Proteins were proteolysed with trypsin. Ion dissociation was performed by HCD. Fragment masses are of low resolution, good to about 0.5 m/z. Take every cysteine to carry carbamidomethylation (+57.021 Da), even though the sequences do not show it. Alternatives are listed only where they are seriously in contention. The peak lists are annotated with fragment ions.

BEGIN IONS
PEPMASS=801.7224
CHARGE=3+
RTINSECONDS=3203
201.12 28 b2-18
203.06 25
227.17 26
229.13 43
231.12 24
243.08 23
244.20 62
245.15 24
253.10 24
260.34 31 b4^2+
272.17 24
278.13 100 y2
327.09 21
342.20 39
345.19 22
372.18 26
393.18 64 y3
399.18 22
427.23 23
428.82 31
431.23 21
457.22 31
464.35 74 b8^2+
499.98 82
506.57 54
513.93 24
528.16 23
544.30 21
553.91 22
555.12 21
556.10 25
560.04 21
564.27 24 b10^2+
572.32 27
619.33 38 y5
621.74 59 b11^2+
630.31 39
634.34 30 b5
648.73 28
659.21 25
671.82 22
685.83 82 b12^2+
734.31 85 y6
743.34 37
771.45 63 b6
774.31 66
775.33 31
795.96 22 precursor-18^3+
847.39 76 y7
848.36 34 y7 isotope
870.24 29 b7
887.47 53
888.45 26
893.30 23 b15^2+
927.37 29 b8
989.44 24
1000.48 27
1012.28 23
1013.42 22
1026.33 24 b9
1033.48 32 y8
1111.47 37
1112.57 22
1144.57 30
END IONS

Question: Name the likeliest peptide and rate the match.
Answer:
1. AFYHDHVGVTDQWIDLIDMK	99%

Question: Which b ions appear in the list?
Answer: b4, b5, b6, b7, b8, b9, b10, b11, b12 and b15.